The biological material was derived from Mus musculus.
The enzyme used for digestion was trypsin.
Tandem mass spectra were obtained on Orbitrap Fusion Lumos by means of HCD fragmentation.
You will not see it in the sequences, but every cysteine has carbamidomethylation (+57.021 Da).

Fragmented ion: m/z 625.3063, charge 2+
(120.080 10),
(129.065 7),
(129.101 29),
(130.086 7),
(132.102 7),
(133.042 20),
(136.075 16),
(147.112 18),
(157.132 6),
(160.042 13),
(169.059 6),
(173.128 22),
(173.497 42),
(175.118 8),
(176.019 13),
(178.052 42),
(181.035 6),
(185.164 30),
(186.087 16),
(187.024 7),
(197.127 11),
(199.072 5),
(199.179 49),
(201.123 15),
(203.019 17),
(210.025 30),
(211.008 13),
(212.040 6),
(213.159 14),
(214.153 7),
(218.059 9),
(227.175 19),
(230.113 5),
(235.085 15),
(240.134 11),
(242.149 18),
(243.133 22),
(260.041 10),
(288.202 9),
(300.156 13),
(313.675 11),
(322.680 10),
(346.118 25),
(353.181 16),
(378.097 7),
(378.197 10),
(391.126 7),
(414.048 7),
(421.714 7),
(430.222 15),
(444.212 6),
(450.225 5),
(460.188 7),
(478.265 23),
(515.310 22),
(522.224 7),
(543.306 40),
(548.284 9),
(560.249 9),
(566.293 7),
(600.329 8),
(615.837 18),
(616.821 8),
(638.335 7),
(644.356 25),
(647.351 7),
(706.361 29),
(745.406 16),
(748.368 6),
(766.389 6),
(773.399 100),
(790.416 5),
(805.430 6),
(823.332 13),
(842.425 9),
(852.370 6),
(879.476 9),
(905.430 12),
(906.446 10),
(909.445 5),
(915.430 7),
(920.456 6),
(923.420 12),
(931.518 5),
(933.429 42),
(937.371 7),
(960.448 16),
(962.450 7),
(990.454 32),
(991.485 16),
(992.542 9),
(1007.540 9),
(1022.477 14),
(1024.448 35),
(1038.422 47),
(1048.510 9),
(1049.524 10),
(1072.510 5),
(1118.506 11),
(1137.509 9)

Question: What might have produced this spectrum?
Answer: RICITECGQL 0.99

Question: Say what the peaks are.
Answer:
- 132.102: y1
- 133.042: Imm-C(cam)
- 242.149: y2-H2O
- 243.133: y2-NH3
- 300.156: y3-NH3
- 313.675: b5-H2O 2+
- 322.680: b5 2+
- 346.118: int CGQ
- 378.197: b6-H2O 2+
- 391.126: int TEC
- 430.222: b3
- 460.188: y4-NH3
- 515.310: a4
- 543.306: b4
- 644.356: b5
- 745.406: a6
- 773.399: b6
- 905.430: a7
- 933.429: b7
- 962.450: a8
- 990.454: b8
- 1118.506: b9
Likely interfering peptide: VTGADVPMPYAK (2+, m/z 624.82): y1 147.112, b2 201.123, y4 478.265, y6 706.361, y7 805.430, y8 920.456, y9 991.485, y10 1048.510